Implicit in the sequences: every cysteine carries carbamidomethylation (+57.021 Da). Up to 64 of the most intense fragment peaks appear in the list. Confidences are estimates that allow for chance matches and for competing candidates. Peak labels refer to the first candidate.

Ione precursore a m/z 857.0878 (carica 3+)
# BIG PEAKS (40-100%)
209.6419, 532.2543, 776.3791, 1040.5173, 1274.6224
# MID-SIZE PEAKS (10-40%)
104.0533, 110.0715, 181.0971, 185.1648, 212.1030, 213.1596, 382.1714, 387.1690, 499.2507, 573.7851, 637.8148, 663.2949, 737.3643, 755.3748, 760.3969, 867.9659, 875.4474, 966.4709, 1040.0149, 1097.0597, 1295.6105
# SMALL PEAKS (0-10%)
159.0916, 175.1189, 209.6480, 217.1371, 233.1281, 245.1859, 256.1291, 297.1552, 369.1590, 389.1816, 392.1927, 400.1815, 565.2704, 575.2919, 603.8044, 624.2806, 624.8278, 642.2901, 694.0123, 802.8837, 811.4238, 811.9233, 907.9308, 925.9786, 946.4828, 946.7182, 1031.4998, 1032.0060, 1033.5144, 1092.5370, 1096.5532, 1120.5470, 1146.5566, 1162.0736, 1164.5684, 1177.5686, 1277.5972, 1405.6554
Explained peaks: 1274.62: y12+, 532.25: y4+, 776.38: y6+, 663.29: y5+, 637.81: y12++, 1295.61: b13+, 755.37: b8+, 875.45: y7+, 966.47: b10+, 104.05: immonium M, 212.10: int. PN, 185.16: int. VL-CO, 387.17: b4+, 737.36: b8-H2O+, 499.25: int. PGSSAV, 213.16: int. VL, 1146.56: b12-H2O+, 1277.60: b13-H2O+, 642.29: b7+, 400.18: int. PGSSA, 946.48: y8+, 907.93: y17++, 175.12: y1+, 256.13: b3+, 1405.66: y13+, 1177.57: y11+, 1164.57: b12+, 369.16: b4-H2O+, 1033.51: y9+, 624.28: b7-H2O+, 1120.55: y10+
Proposed peptides:
- PASMPGTLPNPTMPGSSAVLMPMER 0.90
Formula: C109H181N29O34S4 | Error: +8.1 ppm | Explained intensity: 56% | Bonds covered: 16 of 24 | Protein match: Cyclic AMP-responsive element-binding protein 5 (CREB5, Q02930) | Precursor neutral mass: 2568.242 Da | Order not shown by the fragments: P1-S3, P5-T7, P9-N10, P11-T12, P22-E24

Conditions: Organism(s): Homo sapiens. Experimental condition: strain: U2OS; material: cells; extract: SUMO-modified peptides enriched; method: Q Exactive HF, fractionated; fraction: fraction 6. MS2 fragmentation method: HCD.